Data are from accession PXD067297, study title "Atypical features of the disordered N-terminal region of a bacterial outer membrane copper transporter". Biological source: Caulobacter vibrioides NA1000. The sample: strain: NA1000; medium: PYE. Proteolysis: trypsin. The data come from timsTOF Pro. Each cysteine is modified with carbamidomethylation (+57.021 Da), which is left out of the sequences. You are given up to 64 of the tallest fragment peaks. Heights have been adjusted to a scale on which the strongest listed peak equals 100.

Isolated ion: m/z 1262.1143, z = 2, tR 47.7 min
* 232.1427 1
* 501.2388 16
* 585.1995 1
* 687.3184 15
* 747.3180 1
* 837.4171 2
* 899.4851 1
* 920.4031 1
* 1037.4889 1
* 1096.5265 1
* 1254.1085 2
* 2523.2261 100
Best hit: AYVSNTGAATTWTAASAVLWPGDGR
Match probability: 0.60
Lower-ranked matches: another sequence or form - 0.40
Peak identities:
2523.2261 → precursor+
501.2388 → y5+
687.3184 → y6+
232.1427 → y2+
899.4851 → y8+
747.3180 → b8-NH3+
1037.4889 → b11+